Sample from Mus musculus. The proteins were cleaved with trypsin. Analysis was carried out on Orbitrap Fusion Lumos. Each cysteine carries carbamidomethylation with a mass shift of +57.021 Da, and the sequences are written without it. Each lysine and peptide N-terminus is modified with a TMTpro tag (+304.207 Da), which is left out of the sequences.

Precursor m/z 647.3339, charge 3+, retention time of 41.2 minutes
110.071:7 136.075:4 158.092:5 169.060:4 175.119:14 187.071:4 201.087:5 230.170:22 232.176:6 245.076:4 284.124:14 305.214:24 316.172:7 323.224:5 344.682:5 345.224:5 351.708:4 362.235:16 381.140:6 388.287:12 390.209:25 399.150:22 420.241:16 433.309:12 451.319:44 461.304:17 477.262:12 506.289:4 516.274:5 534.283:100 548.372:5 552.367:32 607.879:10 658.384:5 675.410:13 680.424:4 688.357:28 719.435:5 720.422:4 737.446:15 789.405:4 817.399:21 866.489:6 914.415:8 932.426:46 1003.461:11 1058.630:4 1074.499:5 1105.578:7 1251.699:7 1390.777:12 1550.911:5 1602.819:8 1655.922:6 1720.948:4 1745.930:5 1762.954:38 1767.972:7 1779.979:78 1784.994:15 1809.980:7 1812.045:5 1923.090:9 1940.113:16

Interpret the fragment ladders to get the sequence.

A precursor at m/z 647.3339 with charge 3+ means a neutral mass of 1938.980 Da.

Stepping through the y ions from the C-terminus, beginning from water plus a proton (19.018):
y1 451.319: +432.301 = K(+304.21)
y2 552.367: +101.048 = T
y3 680.424: +128.057 = Q
y4 737.446: +57.022 = G
y5 866.489: +129.043 = E
Step from the final y ion to the whole peptide (MH+): 1073.50 = an unassigned stretch

b ions in order from the N-terminus, measured from a proton (1.007):
b1 420.241: +419.234 = possibly D, after taking off the terminal +304.21
b2 477.262: +57.021 = G
b3 534.283: +57.021 = G
b5 688.357: +154.074 = a gap that may be G + P (this step gives no order)
b6 817.399: +129.042 = E
b7 932.426: +115.027 = D
b8 1003.461: +71.035 = A
b9 1074.499: +71.038 = A

Together the steps give (419.234 Da)GG(154.074 Da)EDAAEGQTK, with each open stretch written as its mass.

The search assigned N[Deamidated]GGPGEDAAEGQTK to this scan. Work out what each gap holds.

419.234: [TMTpro]-N[Deamidated], 419.234 by calculation
154.074: PG, 154.074 by calculation
Calculated mass 1938.978 Da; observed 1938.980 Da.

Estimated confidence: very high
Fragment matches:
534.28,b3
932.43,b7
451.32,y1
552.37,y2
688.36,b5
305.21,cleaved tag
399.15,int PGED
817.40,b6
420.24,b1
737.45,y4
284.12,int PGE
433.31,y1-H2O
477.26,b2
1003.46,b8
914.42,b7-H2O
1105.58,y8-H2O
866.49,y5
516.27,b3-H2O
1074.50,b9
201.09,int AE
719.44,y4-H2O
789.41,a6
720.42,y4-NH3
680.42,y3
245.08,int ED
169.06,int GE-H2O
187.07,int GE
506.29,a3